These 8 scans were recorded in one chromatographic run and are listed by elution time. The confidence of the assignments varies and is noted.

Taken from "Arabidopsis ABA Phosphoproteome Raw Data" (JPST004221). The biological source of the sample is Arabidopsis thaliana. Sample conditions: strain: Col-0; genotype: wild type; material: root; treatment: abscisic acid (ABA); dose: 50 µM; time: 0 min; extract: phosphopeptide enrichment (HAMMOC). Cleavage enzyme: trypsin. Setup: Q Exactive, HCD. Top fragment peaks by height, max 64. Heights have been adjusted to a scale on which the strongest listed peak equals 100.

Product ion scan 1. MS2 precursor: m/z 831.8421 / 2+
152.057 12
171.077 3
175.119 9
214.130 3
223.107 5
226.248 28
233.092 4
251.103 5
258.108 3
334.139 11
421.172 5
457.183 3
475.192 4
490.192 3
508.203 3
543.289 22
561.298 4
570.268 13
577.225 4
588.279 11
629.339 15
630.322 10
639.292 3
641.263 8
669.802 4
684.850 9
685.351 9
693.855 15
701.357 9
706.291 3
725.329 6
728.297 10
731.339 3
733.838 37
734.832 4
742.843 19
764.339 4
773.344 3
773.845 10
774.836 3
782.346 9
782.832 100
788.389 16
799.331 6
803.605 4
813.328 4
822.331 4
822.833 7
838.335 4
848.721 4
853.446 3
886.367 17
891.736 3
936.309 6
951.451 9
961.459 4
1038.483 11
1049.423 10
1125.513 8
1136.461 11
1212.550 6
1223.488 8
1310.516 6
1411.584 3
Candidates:
  YSTSSSYSASPST[Phospho]TR with an M+1 precursor (uncertain, 40%)
  YSTSSSYSASPSTT[Phospho]R with an M+1 precursor (outside chance, 35%)
  YSTSSSYSASPS[Phospho]TTR with an M+1 precursor (outside chance, 15%)
Observed mass: 1661.670 Da (M+1 peak)
Fragment matches for the leading candidate:
* 175.12 = y1
* 457.18 = y3
* 641.26 = y5
* 728.30 = y6
* 799.33 = y7
* 886.37 = y8
* 1049.42 = y9
* 1136.46 = y10
* 1223.49 = y11
* 1310.52 = y12
* 1411.58 = y13
* 706.29 = y13^2
* 251.10 = b2
* 543.29 = y5-H3PO4
* 630.32 = y6-H3PO4
* 701.36 = y7-H3PO4
* 788.39 = y8-H3PO4
* 951.45 = y9-H3PO4
* 1038.48 = y10-H3PO4
* 1125.51 = y11-H3PO4
* 1212.55 = y12-H3PO4
* 233.09 = b2-H2O
* 334.14 = b3-H2O
* 421.17 = b4-H2O
* 508.20 = b5-H2O
* 223.11 = a2
* 782.35 = precursor-H3PO4^2
* 822.33 = precursor-H2O^2
* 822.83 = precursor-NH3^2

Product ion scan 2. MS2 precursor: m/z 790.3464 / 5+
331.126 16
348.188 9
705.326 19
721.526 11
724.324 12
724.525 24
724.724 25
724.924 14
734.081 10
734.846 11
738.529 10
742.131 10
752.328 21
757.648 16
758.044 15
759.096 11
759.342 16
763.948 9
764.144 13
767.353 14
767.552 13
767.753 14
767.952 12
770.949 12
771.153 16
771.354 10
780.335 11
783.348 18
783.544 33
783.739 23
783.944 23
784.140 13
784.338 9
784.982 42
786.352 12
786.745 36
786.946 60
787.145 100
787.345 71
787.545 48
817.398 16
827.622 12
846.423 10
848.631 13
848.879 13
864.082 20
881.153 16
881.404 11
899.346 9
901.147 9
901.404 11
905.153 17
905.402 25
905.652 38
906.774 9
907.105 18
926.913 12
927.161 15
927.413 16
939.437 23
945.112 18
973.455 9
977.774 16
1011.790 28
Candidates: unknown
Observed mass: 3946.696 Da

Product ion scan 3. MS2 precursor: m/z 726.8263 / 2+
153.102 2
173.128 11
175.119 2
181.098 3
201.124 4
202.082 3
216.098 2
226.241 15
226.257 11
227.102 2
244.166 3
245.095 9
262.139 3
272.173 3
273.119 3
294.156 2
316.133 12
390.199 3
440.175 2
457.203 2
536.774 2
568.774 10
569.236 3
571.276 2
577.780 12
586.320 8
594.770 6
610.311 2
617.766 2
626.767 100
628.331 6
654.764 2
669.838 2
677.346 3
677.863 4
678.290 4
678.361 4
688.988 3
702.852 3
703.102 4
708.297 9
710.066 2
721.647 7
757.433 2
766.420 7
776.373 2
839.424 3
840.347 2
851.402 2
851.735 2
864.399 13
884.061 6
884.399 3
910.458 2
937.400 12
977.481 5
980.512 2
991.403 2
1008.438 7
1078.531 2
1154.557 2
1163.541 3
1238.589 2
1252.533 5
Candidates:
  SIPM[Oxidation]APSS[Phospho]PVQDK (favoured, 75%)
  SIPM[Oxidation]APS[Phospho]SPVQDK (outside chance, 25%)
Observed mass: 1451.638 Da
Fragment matches for the leading candidate:
* 262.14 = y2
* 390.20 = y3
* 586.32 = y5
* 840.35 = y7
* 937.40 = y8
* 1008.44 = y9
* 1252.53 = y11
* 626.77 = y11^2
* 201.12 = b2
* 839.42 = y8-H3PO4
* 910.46 = y9-H3PO4
* 569.24 = y10-H2O^2
* 1154.56 = y11-H3PO4
* 577.78 = y11-H3PO4^2
* 594.77 = y11-CH4SO^2
* 617.77 = y11-H2O^2
* 173.13 = a2
* 245.10 = internal PM[Oxidation]
* 316.13 = internal PM[Oxidation]A

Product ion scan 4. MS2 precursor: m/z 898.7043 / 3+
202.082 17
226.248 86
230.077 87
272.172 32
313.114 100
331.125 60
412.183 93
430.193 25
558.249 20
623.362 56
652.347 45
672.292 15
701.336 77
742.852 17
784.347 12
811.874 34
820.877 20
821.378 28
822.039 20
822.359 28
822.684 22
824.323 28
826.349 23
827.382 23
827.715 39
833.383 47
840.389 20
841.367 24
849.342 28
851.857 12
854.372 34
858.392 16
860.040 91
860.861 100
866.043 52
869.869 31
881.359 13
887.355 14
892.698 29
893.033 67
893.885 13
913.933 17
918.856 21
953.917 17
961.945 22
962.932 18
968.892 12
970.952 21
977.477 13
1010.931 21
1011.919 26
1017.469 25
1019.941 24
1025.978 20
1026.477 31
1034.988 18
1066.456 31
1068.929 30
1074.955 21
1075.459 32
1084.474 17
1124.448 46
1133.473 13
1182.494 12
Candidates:
  NDTVQNSVSS[Phospho]T[Phospho]PRS[Phospho]ATADHTLPR (uncertain, 50%)
  NDTVQNSVSS[Phospho]T[Phospho]PRSAT[Phospho]ADHTLPR (outside chance, 35%)
  NDTVQNSVS[Phospho]ST[Phospho]PRS[Phospho]ATADHTLPR (outside chance, 5%)
  NDTVQNSVS[Phospho]ST[Phospho]PRSAT[Phospho]ADHTLPR (outside chance, 5%)
Observed mass: 2693.091 Da
Fragment matches for the leading candidate:
* 272.17 = y2
* 623.36 = y5
* 701.34 = y12^2
* 918.86 = y15^2
* 1068.93 = y18^2
* 1182.49 = y20^2
* 230.08 = b2
* 331.13 = b3
* 430.19 = b4
* 558.25 = b5
* 672.29 = b6
* 858.39 = b8
* 652.35 = y12-H3PO4^2
* 742.85 = y13-H3PO4^2
* 826.35 = y14-H3PO4^2
* 869.87 = y15-H3PO4^2
* 1019.94 = y18-H3PO4^2
* 1124.45 = y19-NH3^2
* 313.11 = b3-H2O
* 412.18 = b4-H2O
* 840.39 = b8-H2O
* 841.37 = b8-NH3
* 202.08 = a2
* 866.04 = precursor-H3PO4^3
* 892.70 = precursor-H2O^3
* 893.03 = precursor-NH3^3

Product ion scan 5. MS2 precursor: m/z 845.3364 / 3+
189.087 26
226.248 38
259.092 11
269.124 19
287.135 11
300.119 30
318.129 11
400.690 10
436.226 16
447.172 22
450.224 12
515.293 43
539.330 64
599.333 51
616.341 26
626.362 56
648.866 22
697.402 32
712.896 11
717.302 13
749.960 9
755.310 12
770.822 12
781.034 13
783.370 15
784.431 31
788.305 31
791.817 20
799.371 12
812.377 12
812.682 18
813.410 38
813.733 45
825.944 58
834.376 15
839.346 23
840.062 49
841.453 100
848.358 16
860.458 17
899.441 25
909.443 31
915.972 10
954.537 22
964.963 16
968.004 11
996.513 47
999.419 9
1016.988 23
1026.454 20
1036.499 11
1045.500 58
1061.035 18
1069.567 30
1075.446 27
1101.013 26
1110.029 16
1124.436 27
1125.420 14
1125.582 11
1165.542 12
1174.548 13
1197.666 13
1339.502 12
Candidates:
  ATNPDS[Phospho]N[Deamidated]GS[Phospho]SHGTGLDM[Oxidation]VTPVSGR (uncertain, 60%)
  another sequence or form (uncertain, 40%)
Observed mass: 2532.987 Da
Fragment matches:
* 515.29 = y5
* 616.34 = y6
* 1124.44 = y21^2
* 749.96 = y21^3
* 287.14 = b3
* 697.40 = y7-H2O
* 1075.45 = y21-H3PO4^2
* 269.12 = b3-H2O
* 812.68 = precursor-H3PO4^3
* 839.35 = precursor-H2O^3

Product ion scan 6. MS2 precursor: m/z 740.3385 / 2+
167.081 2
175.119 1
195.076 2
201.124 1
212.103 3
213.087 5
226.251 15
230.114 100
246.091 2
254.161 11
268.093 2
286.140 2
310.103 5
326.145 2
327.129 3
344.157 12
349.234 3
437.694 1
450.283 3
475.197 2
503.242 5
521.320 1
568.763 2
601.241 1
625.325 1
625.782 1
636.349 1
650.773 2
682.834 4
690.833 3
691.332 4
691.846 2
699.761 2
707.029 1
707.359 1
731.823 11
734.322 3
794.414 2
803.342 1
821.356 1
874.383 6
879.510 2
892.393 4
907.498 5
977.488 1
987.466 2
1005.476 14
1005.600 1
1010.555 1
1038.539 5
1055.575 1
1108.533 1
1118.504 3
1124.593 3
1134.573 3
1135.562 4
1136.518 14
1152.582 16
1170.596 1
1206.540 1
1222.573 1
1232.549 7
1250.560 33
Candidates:
  RPIT[Phospho]ADSALMNPN (secure, 99%)
Mass error: +2.4 ppm | Observed mass: 1478.662 Da
Fragment matches:
* 230.11 = y2
* 344.16 = y3
* 475.20 = y4
* 254.16 = b2
* 734.32 = b6
* 821.36 = b7
* 892.39 = b8
* 1005.48 = b9
* 503.24 = b9^2
* 1136.52 = b10
* 568.76 = b10^2
* 1250.56 = b11
* 625.78 = b11^2
* 212.10 = y2-H2O
* 213.09 = y2-NH3
* 326.15 = y3-H2O
* 327.13 = y3-NH3
* 349.23 = b3-H2O
* 450.28 = b4-H3PO4
* 521.32 = b5-H3PO4
* 636.35 = b6-H3PO4
* 803.34 = b7-H2O
* 794.41 = b8-H3PO4
* 874.38 = b8-H2O
* 437.69 = b8-H2O^2
* 907.50 = b9-H3PO4
* 987.47 = b9-H2O
* 1038.54 = b10-H3PO4
* 1118.50 = b10-H2O
* 1152.58 = b11-H3PO4
* 1232.55 = b11-H2O
* 625.33 = b12-H3PO4^2
* 977.49 = a9
* 1222.57 = a11
* 731.82 = precursor-NH3^2
* 246.09 = internal MN

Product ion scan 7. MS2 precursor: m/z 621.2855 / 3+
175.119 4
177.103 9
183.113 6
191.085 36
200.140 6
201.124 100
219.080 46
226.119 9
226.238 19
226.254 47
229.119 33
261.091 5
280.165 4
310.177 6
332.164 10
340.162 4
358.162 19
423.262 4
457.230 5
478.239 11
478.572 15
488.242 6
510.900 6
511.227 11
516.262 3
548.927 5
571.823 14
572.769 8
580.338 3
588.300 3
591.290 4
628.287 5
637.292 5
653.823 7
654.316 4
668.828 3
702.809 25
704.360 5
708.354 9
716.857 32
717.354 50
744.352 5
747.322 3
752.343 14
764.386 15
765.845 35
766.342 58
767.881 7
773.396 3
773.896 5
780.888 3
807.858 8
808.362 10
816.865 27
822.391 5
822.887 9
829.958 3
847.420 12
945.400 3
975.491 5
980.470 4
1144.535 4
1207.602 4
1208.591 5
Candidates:
  DIEVMEAKT[Phospho]PEDIYK with an M+1 precursor (secure, 99%)
Observed mass: 1860.835 Da (M+1 peak)
Fragment matches:
* 310.18 = y2
* 423.26 = y3
* 764.39 = y6
* 945.40 = y7
* 1144.54 = y9
* 572.77 = y9^2
* 637.29 = y10^2
* 702.81 = y11^2
* 752.34 = y12^2
* 816.87 = y13^2
* 229.12 = b2
* 358.16 = b3
* 457.23 = b4
* 847.42 = y7-H3PO4
* 628.29 = y10-H2O^2
* 653.82 = y11-H3PO4^2
* 767.88 = y13-H3PO4^2
* 807.86 = y13-H2O^2
* 808.36 = y13-NH3^2
* 201.12 = a2

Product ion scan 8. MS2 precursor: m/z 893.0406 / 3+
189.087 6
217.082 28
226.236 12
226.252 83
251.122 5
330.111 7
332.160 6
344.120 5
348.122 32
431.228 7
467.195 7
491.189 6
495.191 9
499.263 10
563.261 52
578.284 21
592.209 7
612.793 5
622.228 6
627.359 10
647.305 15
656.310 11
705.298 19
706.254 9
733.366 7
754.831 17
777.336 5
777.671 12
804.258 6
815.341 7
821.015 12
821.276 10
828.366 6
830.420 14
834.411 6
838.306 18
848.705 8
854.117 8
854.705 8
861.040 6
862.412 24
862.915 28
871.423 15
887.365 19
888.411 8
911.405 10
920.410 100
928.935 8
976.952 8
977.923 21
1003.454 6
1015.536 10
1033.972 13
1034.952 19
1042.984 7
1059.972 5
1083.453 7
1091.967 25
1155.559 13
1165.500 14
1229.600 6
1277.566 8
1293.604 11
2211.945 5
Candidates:
  TDMFNNDPSFVSS[Phospho]PHSTGIPGSM[Oxidation]R (probable, 95%)
Mass error: +0.5 ppm | Observed mass: 2676.100 Da
Fragment matches:
* 563.26 = y5
* 733.37 = y7
* 834.41 = y8
* 1155.56 = y11
* 578.28 = y11^2
* 705.30 = y13^2
* 754.83 = y14^2
* 828.37 = y15^2
* 920.41 = y17^2
* 977.92 = y18^2
* 1034.95 = y19^2
* 1091.97 = y20^2
* 1165.50 = y21^2
* 777.34 = y21^3
* 821.02 = y22^3
* 217.08 = b2
* 348.12 = b3
* 495.19 = b4
* 838.31 = b7
* 499.26 = y5-CH4SO
* 612.79 = y12-H3PO4^2
* 656.31 = y13-H3PO4^2
* 871.42 = y17-H3PO4^2
* 888.41 = y17-CH4SO^2
* 911.41 = y17-H2O^2
* 928.94 = y18-H3PO4^2
* 1042.98 = y20-H3PO4^2
* 1059.97 = y20-CH4SO^2
* 1083.45 = y20-NH3^2
* 330.11 = b3-H2O
* 592.21 = b5-NH3
* 706.25 = b6-NH3
* 821.28 = b7-NH3
* 189.09 = a2
* 467.20 = a4
* 887.37 = precursor-NH3^3
* 332.16 = internal PSF
* 344.12 = internal NND
* 431.23 = internal PSFV
* 491.19 = internal FNND
* 777.67 = y21^3+i